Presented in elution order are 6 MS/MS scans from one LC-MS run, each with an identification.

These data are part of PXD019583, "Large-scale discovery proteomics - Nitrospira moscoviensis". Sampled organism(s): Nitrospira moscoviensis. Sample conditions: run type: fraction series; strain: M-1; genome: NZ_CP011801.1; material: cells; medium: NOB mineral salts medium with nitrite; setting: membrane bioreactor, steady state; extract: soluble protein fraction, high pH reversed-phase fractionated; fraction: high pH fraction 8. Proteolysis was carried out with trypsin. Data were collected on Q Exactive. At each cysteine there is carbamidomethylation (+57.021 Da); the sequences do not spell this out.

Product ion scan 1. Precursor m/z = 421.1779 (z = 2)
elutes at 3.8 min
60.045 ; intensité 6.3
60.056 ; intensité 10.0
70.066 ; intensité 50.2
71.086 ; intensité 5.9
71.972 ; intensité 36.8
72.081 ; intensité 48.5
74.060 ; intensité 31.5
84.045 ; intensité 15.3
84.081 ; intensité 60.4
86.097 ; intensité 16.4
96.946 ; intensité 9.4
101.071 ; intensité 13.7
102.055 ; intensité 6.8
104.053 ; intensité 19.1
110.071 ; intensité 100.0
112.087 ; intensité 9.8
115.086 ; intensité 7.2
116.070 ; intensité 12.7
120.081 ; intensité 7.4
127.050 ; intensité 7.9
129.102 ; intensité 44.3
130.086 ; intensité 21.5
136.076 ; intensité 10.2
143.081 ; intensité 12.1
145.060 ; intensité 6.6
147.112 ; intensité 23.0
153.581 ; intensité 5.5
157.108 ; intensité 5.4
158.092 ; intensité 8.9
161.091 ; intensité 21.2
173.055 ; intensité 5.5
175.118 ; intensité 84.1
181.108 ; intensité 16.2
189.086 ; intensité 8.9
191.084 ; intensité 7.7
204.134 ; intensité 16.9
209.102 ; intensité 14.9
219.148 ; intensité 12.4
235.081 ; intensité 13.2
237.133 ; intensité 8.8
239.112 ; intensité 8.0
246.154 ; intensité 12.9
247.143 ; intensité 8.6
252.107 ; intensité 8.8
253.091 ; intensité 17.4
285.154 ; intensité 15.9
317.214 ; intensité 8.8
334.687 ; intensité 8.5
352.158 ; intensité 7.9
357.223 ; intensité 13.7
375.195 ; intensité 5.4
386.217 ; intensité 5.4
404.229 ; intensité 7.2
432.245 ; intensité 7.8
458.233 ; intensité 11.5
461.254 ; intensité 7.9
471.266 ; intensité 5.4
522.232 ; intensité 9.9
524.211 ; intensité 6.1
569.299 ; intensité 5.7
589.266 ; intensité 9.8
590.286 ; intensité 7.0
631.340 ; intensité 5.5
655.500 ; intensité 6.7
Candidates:
1. TSMM[Oxidation]EAR 0.95
PTMs: oxidation on M4 | Error: -6.8 ppm | From protein: Bifunctional uridylyltransferase/uridylyl-removing enzyme (glnD, A0A0K2GAR8) | Position in protein: 149-155 | Neutral mass: 840.341 Da | Residues the ladder does not order: T1-S2
Fragment ions:
60.045 ; intensité 6.3 <immonium S>
60.056 ; intensité 10.0 <unassigned>
70.066 ; intensité 50.2 <unassigned>
71.086 ; intensité 5.9 <unassigned>
71.972 ; intensité 36.8 <unassigned>
72.081 ; intensité 48.5 <unassigned>
74.060 ; intensité 31.5 <a1>
84.045 ; intensité 15.3 <immonium E-H2O>
84.081 ; intensité 60.4 <unassigned>
86.097 ; intensité 16.4 <unassigned>
96.946 ; intensité 9.4 <unassigned>
101.071 ; intensité 13.7 <unassigned>
102.055 ; intensité 6.8 <immonium E>
104.053 ; intensité 19.1 <immonium M>
110.071 ; intensité 100.0 <unassigned>
112.087 ; intensité 9.8 <immonium R-NH3>
115.086 ; intensité 7.2 <unassigned>
116.070 ; intensité 12.7 <unassigned>
120.081 ; intensité 7.4 <unassigned>
127.050 ; intensité 7.9 <unassigned>
129.102 ; intensité 44.3 <unassigned>
130.086 ; intensité 21.5 <unassigned>
136.076 ; intensité 10.2 <unassigned>
143.081 ; intensité 12.1 <unassigned>
145.060 ; intensité 6.6 <unassigned>
147.112 ; intensité 23.0 <unassigned>
153.581 ; intensité 5.5 <unassigned>
157.108 ; intensité 5.4 <y1-H2O>
158.092 ; intensité 8.9 <y1-NH3>
161.091 ; intensité 21.2 <a2>
173.055 ; intensité 5.5 <unassigned>
175.118 ; intensité 84.1 <y1>
181.108 ; intensité 16.2 <unassigned>
189.086 ; intensité 8.9 <b2>
191.084 ; intensité 7.7 <unassigned>
204.134 ; intensité 16.9 <unassigned>
209.102 ; intensité 14.9 <unassigned>
219.148 ; intensité 12.4 <unassigned>
235.081 ; intensité 13.2 <unassigned>
237.133 ; intensité 8.8 <unassigned>
239.112 ; intensité 8.0 <unassigned>
246.154 ; intensité 12.9 <y2>
247.143 ; intensité 8.6 <unassigned>
252.107 ; intensité 8.8 <unassigned>
253.091 ; intensité 17.4 <unassigned>
285.154 ; intensité 15.9 <unassigned>
317.214 ; intensité 8.8 <unassigned>
334.687 ; intensité 8.5 <unassigned>
352.158 ; intensité 7.9 <unassigned>
357.223 ; intensité 13.7 <unassigned>
375.195 ; intensité 5.4 <y3>
386.217 ; intensité 5.4 <unassigned>
404.229 ; intensité 7.2 <unassigned>
432.245 ; intensité 7.8 <unassigned>
458.233 ; intensité 11.5 <y4-CH4SO>
461.254 ; intensité 7.9 <unassigned>
471.266 ; intensité 5.4 <unassigned>
522.232 ; intensité 9.9 <y4>
524.211 ; intensité 6.1 <unassigned>
569.299 ; intensité 5.7 <unassigned>
589.266 ; intensité 9.8 <unassigned>
590.286 ; intensité 7.0 <unassigned>
631.340 ; intensité 5.5 <unassigned>
655.500 ; intensité 6.7 <unassigned>

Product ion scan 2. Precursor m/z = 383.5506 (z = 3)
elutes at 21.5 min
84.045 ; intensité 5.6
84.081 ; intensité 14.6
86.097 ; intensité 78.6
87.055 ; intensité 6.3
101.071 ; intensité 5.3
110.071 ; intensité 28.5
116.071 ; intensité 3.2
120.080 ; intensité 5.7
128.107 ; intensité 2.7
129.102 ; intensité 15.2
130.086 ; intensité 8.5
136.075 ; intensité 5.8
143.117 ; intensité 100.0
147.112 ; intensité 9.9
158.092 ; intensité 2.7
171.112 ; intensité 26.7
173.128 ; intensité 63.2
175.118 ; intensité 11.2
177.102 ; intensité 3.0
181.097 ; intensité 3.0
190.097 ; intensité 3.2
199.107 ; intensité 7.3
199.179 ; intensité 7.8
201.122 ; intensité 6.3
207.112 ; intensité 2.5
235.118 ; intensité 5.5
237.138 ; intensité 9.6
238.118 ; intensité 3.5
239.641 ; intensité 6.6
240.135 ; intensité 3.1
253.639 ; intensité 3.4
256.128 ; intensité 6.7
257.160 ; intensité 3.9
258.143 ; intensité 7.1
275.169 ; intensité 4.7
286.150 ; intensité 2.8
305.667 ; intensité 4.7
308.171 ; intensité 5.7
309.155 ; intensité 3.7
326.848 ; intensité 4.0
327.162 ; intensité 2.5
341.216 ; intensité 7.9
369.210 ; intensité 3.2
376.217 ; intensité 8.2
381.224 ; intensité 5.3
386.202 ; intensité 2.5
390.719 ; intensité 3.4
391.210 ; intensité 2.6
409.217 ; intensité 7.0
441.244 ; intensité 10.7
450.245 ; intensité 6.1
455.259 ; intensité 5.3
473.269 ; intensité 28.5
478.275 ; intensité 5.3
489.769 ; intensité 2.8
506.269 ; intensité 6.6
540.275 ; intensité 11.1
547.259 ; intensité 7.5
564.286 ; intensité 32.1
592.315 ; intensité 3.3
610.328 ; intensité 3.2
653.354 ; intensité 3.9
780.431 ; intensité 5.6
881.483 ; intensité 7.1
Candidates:
1. GIPTGLHPTQK 0.99
PTMs: none | Error: -4.3 ppm | From protein: DNA gyrase subunit B (gyrB, A0A0K2G792) | Position in protein: 86-96 | Neutral mass: 1147.630 Da | Residues the ladder does not order: G1-I2, G5-L6
Fragment ions:
84.045 ; intensité 5.6 <immonium Q-NH3>
84.081 ; intensité 14.6 <immonium K-NH3>
86.097 ; intensité 78.6 <immonium L/I>
87.055 ; intensité 6.3 <unassigned>
101.071 ; intensité 5.3 <immonium Q>
110.071 ; intensité 28.5 <immonium H>
116.071 ; intensité 3.2 <unassigned>
120.080 ; intensité 5.7 <unassigned>
128.107 ; intensité 2.7 <unassigned>
129.102 ; intensité 15.2 <y1-H2O>
130.086 ; intensité 8.5 <y1-NH3>
136.075 ; intensité 5.8 <unassigned>
143.117 ; intensité 100.0 <a2>
147.112 ; intensité 9.9 <y1>
158.092 ; intensité 2.7 <unassigned>
171.112 ; intensité 26.7 <b2>
173.128 ; intensité 63.2 <unassigned>
175.118 ; intensité 11.2 <unassigned>
177.102 ; intensité 3.0 <unassigned>
181.097 ; intensité 3.0 <int(PT-H2O)>
190.097 ; intensité 3.2 <unassigned>
199.107 ; intensité 7.3 <int(PT)>
199.179 ; intensité 7.8 <unassigned>
201.122 ; intensité 6.3 <unassigned>
207.112 ; intensité 2.5 <unassigned>
235.118 ; intensité 5.5 <int(HP)>
237.138 ; intensité 9.6 <y4²⁺>
238.118 ; intensité 3.5 <int(PTG-H2O)>
239.641 ; intensité 6.6 <unassigned>
240.135 ; intensité 3.1 <unassigned>
253.639 ; intensité 3.4 <unassigned>
256.128 ; intensité 6.7 <int(PTG)>
257.160 ; intensité 3.9 <y2-H2O>
258.143 ; intensité 7.1 <y2-NH3>
275.169 ; intensité 4.7 <y2>
286.150 ; intensité 2.8 <unassigned>
305.667 ; intensité 4.7 <y5²⁺>
308.171 ; intensité 5.7 <int(GLH)>
309.155 ; intensité 3.7 <int(PTQ-H2O)>
326.848 ; intensité 4.0 <y9³⁺>
327.162 ; intensité 2.5 <int(PTQ)>
341.216 ; intensité 7.9 <a4>
369.210 ; intensité 3.2 <b4>
376.217 ; intensité 8.2 <y3>
381.224 ; intensité 5.3 <unassigned>
386.202 ; intensité 2.5 <unassigned>
390.719 ; intensité 3.4 <y7²⁺>
391.210 ; intensité 2.6 <unassigned>
409.217 ; intensité 7.0 <int(TGLH)>
441.244 ; intensité 10.7 <y8²⁺>
450.245 ; intensité 6.1 <unassigned>
455.259 ; intensité 5.3 <y4-H2O>
473.269 ; intensité 28.5 <y4>
478.275 ; intensité 5.3 <unassigned>
489.769 ; intensité 2.8 <y9²⁺>
506.269 ; intensité 6.6 <int(PTGLH)>
540.275 ; intensité 11.1 <unassigned>
547.259 ; intensité 7.5 <unassigned>
564.286 ; intensité 32.1 <unassigned>
592.315 ; intensité 3.3 <y5-H2O>
610.328 ; intensité 3.2 <y5>
653.354 ; intensité 3.9 <unassigned>
780.431 ; intensité 5.6 <y7>
881.483 ; intensité 7.1 <y8>

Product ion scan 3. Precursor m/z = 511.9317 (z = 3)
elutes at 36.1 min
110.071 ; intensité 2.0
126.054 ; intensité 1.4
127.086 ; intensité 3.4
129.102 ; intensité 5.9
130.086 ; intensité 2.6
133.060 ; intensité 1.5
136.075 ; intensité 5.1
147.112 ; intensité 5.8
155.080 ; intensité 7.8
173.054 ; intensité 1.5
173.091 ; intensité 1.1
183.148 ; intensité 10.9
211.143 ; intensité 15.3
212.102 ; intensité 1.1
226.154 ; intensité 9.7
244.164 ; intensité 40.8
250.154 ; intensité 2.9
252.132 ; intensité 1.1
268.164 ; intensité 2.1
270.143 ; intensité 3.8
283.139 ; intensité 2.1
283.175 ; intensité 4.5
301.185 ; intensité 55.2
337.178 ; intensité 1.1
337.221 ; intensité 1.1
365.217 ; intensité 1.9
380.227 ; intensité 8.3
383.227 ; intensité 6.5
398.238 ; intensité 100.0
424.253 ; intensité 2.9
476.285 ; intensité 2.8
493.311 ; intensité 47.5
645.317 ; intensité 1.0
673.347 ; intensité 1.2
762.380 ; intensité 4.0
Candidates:
1. IVRDYDVPNVSEK 0.90
PTMs: none | Error: -6.6 ppm | From protein: UDP-N-acetylglucosamine 2-epimerase (NITMOv2_3487, A0A0K2GG94) | Position in protein: 345-357 | Neutral mass: 1532.773 Da | Residues the ladder does not order: I1-D6, P8-E12
Fragment ions:
110.071 ; intensité 2.0 <unassigned>
126.054 ; intensité 1.4 <unassigned>
127.086 ; intensité 3.4 <unassigned>
129.102 ; intensité 5.9 <y1-H2O>
130.086 ; intensité 2.6 <y1-NH3>
133.060 ; intensité 1.5 <unassigned>
136.075 ; intensité 5.1 <immonium Y>
147.112 ; intensité 5.8 <y1>
155.080 ; intensité 7.8 <unassigned>
173.054 ; intensité 1.5 <unassigned>
173.091 ; intensité 1.1 <y3-H2O²⁺>
183.148 ; intensité 10.9 <unassigned>
211.143 ; intensité 15.3 <unassigned>
212.102 ; intensité 1.1 <unassigned>
226.154 ; intensité 9.7 <unassigned>
244.164 ; intensité 40.8 <unassigned>
250.154 ; intensité 2.9 <unassigned>
252.132 ; intensité 1.1 <unassigned>
268.164 ; intensité 2.1 <unassigned>
270.143 ; intensité 3.8 <unassigned>
283.139 ; intensité 2.1 <unassigned>
283.175 ; intensité 4.5 <unassigned>
301.185 ; intensité 55.2 <unassigned>
337.178 ; intensité 1.1 <y6²⁺>
337.221 ; intensité 1.1 <unassigned>
365.217 ; intensité 1.9 <unassigned>
380.227 ; intensité 8.3 <unassigned>
383.227 ; intensité 6.5 <unassigned>
398.238 ; intensité 100.0 <unassigned>
424.253 ; intensité 2.9 <unassigned>
476.285 ; intensité 2.8 <unassigned>
493.311 ; intensité 47.5 <unassigned>
645.317 ; intensité 1.0 <unassigned>
673.347 ; intensité 1.2 <y6>
762.380 ; intensité 4.0 <b6>

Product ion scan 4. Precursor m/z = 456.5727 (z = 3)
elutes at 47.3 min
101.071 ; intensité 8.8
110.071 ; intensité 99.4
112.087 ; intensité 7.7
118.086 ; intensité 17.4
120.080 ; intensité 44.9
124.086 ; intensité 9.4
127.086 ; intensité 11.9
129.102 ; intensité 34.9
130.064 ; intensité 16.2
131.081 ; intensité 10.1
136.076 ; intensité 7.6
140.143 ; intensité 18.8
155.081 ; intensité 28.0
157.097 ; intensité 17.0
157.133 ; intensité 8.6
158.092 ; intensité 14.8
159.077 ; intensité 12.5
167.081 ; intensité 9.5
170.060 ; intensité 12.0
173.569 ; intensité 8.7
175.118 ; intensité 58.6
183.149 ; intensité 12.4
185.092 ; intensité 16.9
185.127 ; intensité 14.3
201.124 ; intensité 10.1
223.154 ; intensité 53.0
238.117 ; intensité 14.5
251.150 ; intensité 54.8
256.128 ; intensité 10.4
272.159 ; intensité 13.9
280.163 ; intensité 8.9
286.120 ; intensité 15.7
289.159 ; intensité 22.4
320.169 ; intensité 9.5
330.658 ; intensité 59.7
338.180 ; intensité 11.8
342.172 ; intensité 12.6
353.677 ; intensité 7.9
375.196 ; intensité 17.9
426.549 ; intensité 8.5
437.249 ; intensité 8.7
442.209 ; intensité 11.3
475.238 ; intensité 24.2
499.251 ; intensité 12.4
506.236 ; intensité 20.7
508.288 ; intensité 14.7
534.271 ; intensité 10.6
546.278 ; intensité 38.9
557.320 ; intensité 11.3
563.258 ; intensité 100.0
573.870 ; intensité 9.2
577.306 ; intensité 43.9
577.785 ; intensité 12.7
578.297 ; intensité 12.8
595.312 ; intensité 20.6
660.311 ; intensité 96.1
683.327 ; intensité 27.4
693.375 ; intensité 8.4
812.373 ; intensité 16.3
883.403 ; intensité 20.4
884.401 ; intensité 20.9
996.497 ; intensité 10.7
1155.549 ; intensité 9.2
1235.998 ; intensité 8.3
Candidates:
1. HISVASLPGMAER 0.99
PTMs: none | Error: -4.7 ppm | From protein: Aminotransferase (NITMOv2_4823, A0A0K2GJS5) | Position in protein: 212-224 | Neutral mass: 1366.696 Da | Residues the ladder does not order: H1-I2, A11-E12
Fragment ions:
101.071 ; intensité 8.8 <unassigned>
110.071 ; intensité 99.4 <immonium H>
112.087 ; intensité 7.7 <immonium R-NH3>
118.086 ; intensité 17.4 <unassigned>
120.080 ; intensité 44.9 <unassigned>
124.086 ; intensité 9.4 <unassigned>
127.086 ; intensité 11.9 <int(PG-CO)>
129.102 ; intensité 34.9 <unassigned>
130.064 ; intensité 16.2 <unassigned>
131.081 ; intensité 10.1 <int(AS-CO)>
136.076 ; intensité 7.6 <unassigned>
140.143 ; intensité 18.8 <unassigned>
155.081 ; intensité 28.0 <int(PG)>
157.097 ; intensité 17.0 <unassigned>
157.133 ; intensité 8.6 <unassigned>
158.092 ; intensité 14.8 <y1-NH3>
159.077 ; intensité 12.5 <int(AS)>
167.081 ; intensité 9.5 <unassigned>
170.060 ; intensité 12.0 <unassigned>
173.569 ; intensité 8.7 <unassigned>
175.118 ; intensité 58.6 <y1>
183.149 ; intensité 12.4 <unassigned>
185.092 ; intensité 16.9 <unassigned>
185.127 ; intensité 14.3 <unassigned>
201.124 ; intensité 10.1 <int(IS)>
223.154 ; intensité 53.0 <a2>
238.117 ; intensité 14.5 <unassigned>
251.150 ; intensité 54.8 <b2>
256.128 ; intensité 10.4 <unassigned>
272.159 ; intensité 13.9 <int(ASL)>
280.163 ; intensité 8.9 <unassigned>
286.120 ; intensité 15.7 <int(PGM)>
289.159 ; intensité 22.4 <b6-H2O²⁺>
320.169 ; intensité 9.5 <b3-H2O>
330.658 ; intensité 59.7 <y6²⁺>
338.180 ; intensité 11.8 <b3>
342.172 ; intensité 12.6 <unassigned>
353.677 ; intensité 7.9 <unassigned>
375.196 ; intensité 17.9 <y3>
426.549 ; intensité 8.5 <unassigned>
437.249 ; intensité 8.7 <b4>
442.209 ; intensité 11.3 <unassigned>
475.238 ; intensité 24.2 <unassigned>
499.251 ; intensité 12.4 <unassigned>
506.236 ; intensité 20.7 <y4>
508.288 ; intensité 14.7 <b5>
534.271 ; intensité 10.6 <unassigned>
546.278 ; intensité 38.9 <unassigned>
557.320 ; intensité 11.3 <unassigned>
563.258 ; intensité 100.0 <y5>
573.870 ; intensité 9.2 <unassigned>
577.306 ; intensité 43.9 <b6-H2O>
577.785 ; intensité 12.7 <unassigned>
578.297 ; intensité 12.8 <unassigned>
595.312 ; intensité 20.6 <b6>
660.311 ; intensité 96.1 <y6>
683.327 ; intensité 27.4 <unassigned>
693.375 ; intensité 8.4 <unassigned>
812.373 ; intensité 16.3 <unassigned>
883.403 ; intensité 20.4 <unassigned>
884.401 ; intensité 20.9 <unassigned>
996.497 ; intensité 10.7 <unassigned>
1155.549 ; intensité 9.2 <unassigned>
1235.998 ; intensité 8.3 <unassigned>
Looks chimeric with: LPSALAEHAWGGR [z=3] - y4 475.238, y5 546.278, y7 812.373, y9 996.497

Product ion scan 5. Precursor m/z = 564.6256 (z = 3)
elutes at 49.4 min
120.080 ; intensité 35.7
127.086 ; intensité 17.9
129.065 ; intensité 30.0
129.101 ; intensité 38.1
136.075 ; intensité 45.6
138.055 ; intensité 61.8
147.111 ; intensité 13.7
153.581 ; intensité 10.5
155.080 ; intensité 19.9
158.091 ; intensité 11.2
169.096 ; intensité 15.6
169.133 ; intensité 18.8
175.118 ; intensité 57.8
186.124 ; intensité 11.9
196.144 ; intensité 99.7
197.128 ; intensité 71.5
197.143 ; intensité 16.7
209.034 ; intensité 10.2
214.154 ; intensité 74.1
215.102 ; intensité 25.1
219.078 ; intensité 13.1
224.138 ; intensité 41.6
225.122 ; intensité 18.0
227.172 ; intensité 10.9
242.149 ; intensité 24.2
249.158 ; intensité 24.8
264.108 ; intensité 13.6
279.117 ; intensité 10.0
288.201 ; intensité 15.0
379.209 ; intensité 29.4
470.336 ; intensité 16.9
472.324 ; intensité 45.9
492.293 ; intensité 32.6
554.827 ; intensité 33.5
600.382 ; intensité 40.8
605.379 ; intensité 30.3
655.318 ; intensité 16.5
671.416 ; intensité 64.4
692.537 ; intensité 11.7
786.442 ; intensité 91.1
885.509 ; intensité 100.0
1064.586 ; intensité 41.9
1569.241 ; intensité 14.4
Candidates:
1. AM[Oxidation]GSHKPSFQLLGFR 0.90
PTMs: oxidation on M2 | Error: -3.8 ppm | From protein: Citramalate synthase (NITMOv2_4464, A0A0K2GIQ1) | Position in protein: 386-400 | Neutral mass: 1690.855 Da | Residues the ladder does not order: A1-M2, G3-K6, P7-Q10, G13-F14
Fragment ions:
120.080 ; intensité 35.7 <immonium F>
127.086 ; intensité 17.9 <unassigned>
129.065 ; intensité 30.0 <unassigned>
129.101 ; intensité 38.1 <unassigned>
136.075 ; intensité 45.6 <unassigned>
138.055 ; intensité 61.8 <unassigned>
147.111 ; intensité 13.7 <unassigned>
153.581 ; intensité 10.5 <unassigned>
155.080 ; intensité 19.9 <b2-CH4SO>
158.091 ; intensité 11.2 <y1-NH3>
169.096 ; intensité 15.6 <unassigned>
169.133 ; intensité 18.8 <unassigned>
175.118 ; intensité 57.8 <y1>
186.124 ; intensité 11.9 <unassigned>
196.144 ; intensité 99.7 <unassigned>
197.128 ; intensité 71.5 <unassigned>
197.143 ; intensité 16.7 <unassigned>
209.034 ; intensité 10.2 <unassigned>
214.154 ; intensité 74.1 <unassigned>
215.102 ; intensité 25.1 <unassigned>
219.078 ; intensité 13.1 <b2>
224.138 ; intensité 41.6 <unassigned>
225.122 ; intensité 18.0 <unassigned>
227.172 ; intensité 10.9 <unassigned>
242.149 ; intensité 24.2 <unassigned>
249.158 ; intensité 24.8 <unassigned>
264.108 ; intensité 13.6 <unassigned>
279.117 ; intensité 10.0 <unassigned>
288.201 ; intensité 15.0 <unassigned>
379.209 ; intensité 29.4 <y3>
470.336 ; intensité 16.9 <unassigned>
472.324 ; intensité 45.9 <unassigned>
492.293 ; intensité 32.6 <y4>
554.827 ; intensité 33.5 <unassigned>
600.382 ; intensité 40.8 <unassigned>
605.379 ; intensité 30.3 <y5>
655.318 ; intensité 16.5 <unassigned>
671.416 ; intensité 64.4 <unassigned>
692.537 ; intensité 11.7 <unassigned>
786.442 ; intensité 91.1 <unassigned>
885.509 ; intensité 100.0 <unassigned>
1064.586 ; intensité 41.9 <y9>
1569.241 ; intensité 14.4 <unassigned>
Looks chimeric with: QIVDAQAIIR [z=2] - b2 242.149, y2 288.201, y4 472.324, y5 600.382, y6 671.416, y7 786.442, y8 885.509

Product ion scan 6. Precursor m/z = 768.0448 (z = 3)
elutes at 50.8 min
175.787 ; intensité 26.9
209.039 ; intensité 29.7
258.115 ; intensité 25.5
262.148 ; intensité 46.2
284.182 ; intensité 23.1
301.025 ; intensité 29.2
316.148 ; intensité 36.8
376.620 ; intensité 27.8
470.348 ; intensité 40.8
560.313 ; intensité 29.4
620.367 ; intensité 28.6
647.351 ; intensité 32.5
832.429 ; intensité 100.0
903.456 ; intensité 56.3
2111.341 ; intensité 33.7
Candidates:
1. ISDAPSGGEQASVSLAGQSAQVSR 0.90
PTMs: none | Error: -3.1 ppm | From protein: Signal peptidase I (lepB, A0A0K2GFH6) | Position in protein: 13-36 | Neutral mass: 2301.113 Da | Residues the ladder does not order: I1-D3, A4-L15, G17-Q18, A20-V22, S23-R24
Fragment ions:
175.787 ; intensité 26.9 <unassigned>
209.039 ; intensité 29.7 <unassigned>
258.115 ; intensité 25.5 <unassigned>
262.148 ; intensité 46.2 <y2>
284.182 ; intensité 23.1 <unassigned>
301.025 ; intensité 29.2 <unassigned>
316.148 ; intensité 36.8 <b3>
376.620 ; intensité 27.8 <unassigned>
470.348 ; intensité 40.8 <unassigned>
560.313 ; intensité 29.4 <y5>
620.367 ; intensité 28.6 <unassigned>
647.351 ; intensité 32.5 <y6>
832.429 ; intensité 100.0 <y8>
903.456 ; intensité 56.3 <y9>
2111.341 ; intensité 33.7 <unassigned>